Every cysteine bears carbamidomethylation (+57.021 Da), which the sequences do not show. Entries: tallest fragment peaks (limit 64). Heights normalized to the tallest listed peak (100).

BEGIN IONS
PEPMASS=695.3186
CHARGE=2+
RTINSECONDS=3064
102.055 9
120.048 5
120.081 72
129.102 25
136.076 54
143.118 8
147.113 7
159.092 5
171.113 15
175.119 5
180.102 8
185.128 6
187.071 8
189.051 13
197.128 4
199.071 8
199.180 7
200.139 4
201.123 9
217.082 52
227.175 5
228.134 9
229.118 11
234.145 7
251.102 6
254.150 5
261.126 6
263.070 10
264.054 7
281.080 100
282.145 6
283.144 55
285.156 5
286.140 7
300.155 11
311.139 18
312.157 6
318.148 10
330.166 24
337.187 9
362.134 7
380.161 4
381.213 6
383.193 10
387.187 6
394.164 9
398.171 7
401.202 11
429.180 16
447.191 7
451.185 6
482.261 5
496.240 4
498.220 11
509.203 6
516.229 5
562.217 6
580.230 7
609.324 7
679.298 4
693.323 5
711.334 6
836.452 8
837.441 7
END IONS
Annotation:
mz,ion
281.08,y2 +M(+15.99)D
394.16,y3 +L
451.19,y4 +G
580.23,y5 +E
679.30,y6 +V
311.14,b2 +FY
398.17,b3 +S
711.33,b6 +ELA
217.08,y2-CH4SO
263.07,y2-H2O
330.17,y3-CH4SO
387.19,y4-CH4SO
516.23,y5-CH4SO
562.22,y5-H2O
380.16,b3-H2O
509.20,b4-H2O
693.32,b6-H2O
283.14,a2
143.12,internal AV-CO
171.11,internal AV
185.13,internal LA
187.07,internal EG
201.12,internal VE-CO
229.12,internal VE
251.10,internal YS
261.13,internal LM(+15.99)
282.15,internal AVE-H2O
286.14,internal VEG
300.16,internal AVE
318.15,internal GLM(+15.99)
401.20,internal SELA
447.19,internal EGLM(+15.99)
102.06,imm(E)
120.08,imm(F)
136.08,imm(Y)
Match: FYSELAVEGLM(+15.99)D (confidence 99%)
PTMs: oxidation on M11 | Molecular formula: C62H92N12O22S | Calculated monoisotopic mass: 1388.6170 Da | Precursor error: +4.1 ppm | Share of listed intensity explained: 72% | Bond coverage: 7 of 11 | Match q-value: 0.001 | Protein match: Extracellular solute-binding protein family 1 (Cthe_1020, A3DE73) | Location: 257-268 | Organism: Acetivibrio thermocellus | Neutral mass: 1388.623 Da | Cleavage: one end was not made by the enzyme | Residues the ladder does not order: F1-Y2, E4-A6, M11-D12

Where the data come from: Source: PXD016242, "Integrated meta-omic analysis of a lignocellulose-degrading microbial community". The sample: organism: SEM1b microbial consortium (Ruminiclostridium thermocellum, Coprothermobacter proteolyticus, Methanothermobacter thermautotrophicus and others); material: cells from culture; medium: spruce cellulose medium; time: 23 h. Digestion: trypsin. Recorded with HCD fragmentation (instrument: Q Exactive).